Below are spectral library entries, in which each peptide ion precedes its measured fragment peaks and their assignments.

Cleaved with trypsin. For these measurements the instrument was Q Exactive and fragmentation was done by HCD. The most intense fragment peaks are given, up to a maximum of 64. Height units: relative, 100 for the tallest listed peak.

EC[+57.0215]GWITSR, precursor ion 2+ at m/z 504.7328
pic 70.07 intensité 100
pic 72.08 intensité 35
pic 74.06 intensité 55 (T immonium)
pic 84.05 intensité 11 (E-H2O immonium)
pic 84.08 intensité 34
pic 86.10 intensité 74 (L/I immonium)
pic 101.07 intensité 6
pic 102.06 intensité 12 (a1)
pic 110.07 intensité 9
pic 120.08 intensité 13
pic 129.07 intensité 23
pic 129.10 intensité 65
pic 130.09 intensité 12
pic 136.08 intensité 6
pic 141.10 intensité 6
pic 143.12 intensité 9
pic 147.08 intensité 6
pic 147.11 intensité 18
pic 159.09 intensité 21 (W immonium)
pic 169.13 intensité 11
pic 171.11 intensité 6
pic 175.12 intensité 20 (y1)
pic 181.06 intensité 6
pic 185.09 intensité 11
pic 185.16 intensité 8
pic 189.13 intensité 7
pic 197.13 intensité 7
pic 201.12 intensité 6
pic 213.09 intensité 14
pic 213.16 intensité 6
pic 218.15 intensité 11
pic 226.12 intensité 11
pic 244.08 intensité 8
pic 244.11 intensité 8
pic 244.13 intensité 8
pic 262.15 intensité 9 (y2)
pic 272.07 intensité 6 (b2-H2O)
pic 290.18 intensité 33
pic 298.18 intensité 6
pic 329.09 intensité 6 (b3-H2O)
pic 363.20 intensité 31 (y3)
pic 431.24 intensité 10
pic 442.23 intensité 6
pic 444.32 intensité 6
pic 450.20 intensité 6
pic 469.27 intensité 16
pic 476.28 intensité 40 (y4)
pic 487.18 intensité 17
pic 494.22 intensité 12
pic 515.17 intensité 9 (b4-H2O)
pic 530.31 intensité 6
pic 586.32 intensité 90
pic 601.34 intensité 7
pic 607.31 intensité 8
pic 650.36 intensité 28
pic 662.36 intensité 9 (y5)
pic 680.36 intensité 12
pic 707.88 intensité 25
pic 713.42 intensité 6
pic 719.38 intensité 33 (y6)
pic 794.42 intensité 6
pic 882.46 intensité 7
pic 919.52 intensité 8
pic 937.53 intensité 18
Reliability: 99%

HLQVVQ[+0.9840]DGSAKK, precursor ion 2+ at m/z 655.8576
pic 96.77 intensité 5
pic 96.78 intensité 10
pic 101.07 intensité 4 (Q immonium)
pic 110.07 intensité 69 (H immonium)
pic 129.10 intensité 24 (y1-H2O)
pic 130.09 intensité 4 (y1-NH3)
pic 136.08 intensité 38
pic 138.07 intensité 8
pic 147.11 intensité 17 (y1)
pic 157.10 intensité 6
pic 193.10 intensité 3
pic 201.09 intensité 4
pic 201.12 intensité 6 (int. VQ[+0.9840]-CO)
pic 216.10 intensité 3 (int. GSA)
pic 221.09 intensité 43
pic 223.15 intensité 62 (a2)
pic 229.12 intensité 11 (int. VQ[+0.9840])
pic 242.15 intensité 4 (int. LQ)
pic 244.13 intensité 3
pic 251.15 intensité 100 (b2)
pic 258.15 intensité 8
pic 275.14 intensité 5
pic 286.14 intensité 8
pic 300.16 intensité 7
pic 319.20 intensité 6
pic 320.16 intensité 20
pic 346.14 intensité 3
pic 357.18 intensité 11
pic 361.20 intensité 30 (b3-H2O)
pic 379.21 intensité 16 (b3)
pic 421.21 intensité 3
pic 431.19 intensité 4
pic 433.24 intensité 8
pic 449.20 intensité 6
pic 450.28 intensité 6 (a4)
pic 475.22 intensité 3
pic 478.28 intensité 17 (b4)
pic 492.25 intensité 7
pic 503.25 intensité 3
pic 504.28 intensité 7
pic 506.26 intensité 28
pic 520.24 intensité 9
pic 577.34 intensité 13 (b5)
pic 605.33 intensité 12 (y6)
pic 621.28 intensité 14
pic 638.33 intensité 9
pic 646.85 intensité 17 (prec-H2O 2+)
pic 690.42 intensité 4
pic 692.36 intensité 76
pic 734.37 intensité 22 (y7)
pic 791.42 intensité 50
pic 805.45 intensité 13
pic 833.44 intensité 23 (y8)
pic 862.46 intensité 48
pic 932.51 intensité 30 (y9)
pic 949.51 intensité 3
pic 973.49 intensité 3
pic 991.50 intensité 52
pic 1042.54 intensité 9 (y10-H2O)
pic 1043.54 intensité 26 (y10-NH3)
pic 1060.56 intensité 61 (y10)
pic 1090.57 intensité 3
pic 1147.58 intensité 8 (b11-NH3)
pic 1173.65 intensité 23 (y11)
Reliability: 99%